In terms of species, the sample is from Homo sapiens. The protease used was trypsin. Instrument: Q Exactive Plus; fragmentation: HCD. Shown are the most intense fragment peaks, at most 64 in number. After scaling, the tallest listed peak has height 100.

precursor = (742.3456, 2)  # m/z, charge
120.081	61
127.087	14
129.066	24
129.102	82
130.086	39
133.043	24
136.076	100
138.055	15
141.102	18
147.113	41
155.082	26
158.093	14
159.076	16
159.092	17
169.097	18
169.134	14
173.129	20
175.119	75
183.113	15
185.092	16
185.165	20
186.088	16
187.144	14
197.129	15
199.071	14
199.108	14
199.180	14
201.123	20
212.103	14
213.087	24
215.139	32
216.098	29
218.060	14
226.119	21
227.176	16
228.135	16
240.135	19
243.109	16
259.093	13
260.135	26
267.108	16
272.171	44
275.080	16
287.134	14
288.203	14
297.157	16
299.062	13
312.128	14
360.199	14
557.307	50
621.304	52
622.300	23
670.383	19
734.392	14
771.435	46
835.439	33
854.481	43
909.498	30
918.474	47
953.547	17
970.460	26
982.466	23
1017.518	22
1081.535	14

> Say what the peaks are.
y1 +R at 175.119, y2 +L at 288.203, y5 +GEM[Oxidation] at 621.304, y6 +I at 734.392, y7 +T at 835.439, y8 +M[Oxidation] at 982.466, y9 +V at 1081.535, b2 +AG at 129.066, b3 +G at 186.088, b4 +G at 243.109, y5-CH4SO at 557.307, y7-CH4SO at 771.435, y8-CH4SO at 918.474, a3 at 158.093, imm(C(cam)) at 133.043

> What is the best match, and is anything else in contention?
AGGGC[Carbamidomethyl]VM[Oxidation]TIGEM[Oxidation]LR, firm, 99%

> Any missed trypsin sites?
None were missed.

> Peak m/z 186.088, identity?
m/z 186.088 is identified as b3, representing the first 3 residues (AGG), charge 1+.